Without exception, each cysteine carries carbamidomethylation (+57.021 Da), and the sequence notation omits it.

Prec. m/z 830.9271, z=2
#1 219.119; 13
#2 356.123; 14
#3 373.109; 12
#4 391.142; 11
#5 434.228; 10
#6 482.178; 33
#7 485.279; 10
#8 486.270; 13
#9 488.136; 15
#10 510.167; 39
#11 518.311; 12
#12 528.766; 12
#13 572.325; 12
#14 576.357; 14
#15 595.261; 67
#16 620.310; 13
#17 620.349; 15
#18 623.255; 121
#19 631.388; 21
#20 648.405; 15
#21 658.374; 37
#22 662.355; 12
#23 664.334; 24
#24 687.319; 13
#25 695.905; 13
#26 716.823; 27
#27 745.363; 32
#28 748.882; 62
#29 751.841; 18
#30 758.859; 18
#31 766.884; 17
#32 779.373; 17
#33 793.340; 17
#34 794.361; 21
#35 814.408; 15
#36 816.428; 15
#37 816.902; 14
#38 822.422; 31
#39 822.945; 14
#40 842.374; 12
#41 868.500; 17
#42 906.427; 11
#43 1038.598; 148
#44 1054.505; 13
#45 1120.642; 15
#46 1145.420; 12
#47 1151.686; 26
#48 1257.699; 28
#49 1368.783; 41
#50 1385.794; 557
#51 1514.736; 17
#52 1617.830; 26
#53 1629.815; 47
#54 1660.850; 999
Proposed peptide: CDPHIGLLHR(+28.03)GTEK
Estimated probability: 0.35
Observed mass: 1659.840 Da
Fragment annotation:
- 1660.850: prec
- 1385.794: y12
- 1038.598: y9
- 623.255: b5
- 595.261: a5
- 748.882: b13-H2O²⁺
- 1368.783: y12-NH3
- 510.167: b4
- 482.178: a4
- 822.422: prec-NH3²⁺
- 1151.686: y10
- 631.388: int PHIGLL
- 868.500: y7
- 1514.736: b13
- 576.357: y10²⁺
- 373.109: b3
- 434.228: y4

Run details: The sample material stems from Mus musculus. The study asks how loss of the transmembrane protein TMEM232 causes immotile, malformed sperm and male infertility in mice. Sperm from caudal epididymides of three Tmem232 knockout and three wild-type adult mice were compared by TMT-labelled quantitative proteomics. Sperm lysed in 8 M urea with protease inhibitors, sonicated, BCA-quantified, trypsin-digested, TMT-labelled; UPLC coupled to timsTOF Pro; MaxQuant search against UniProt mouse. Sample details: material: sperm from caudal epididymis; time: 8 weeks old; multiplexed genotypes: Tmem232 knockout and wild type. The protease used was trypsin. Data acquired on timsTOF Pro. Note that fragments of known charge are reported as if singly charged.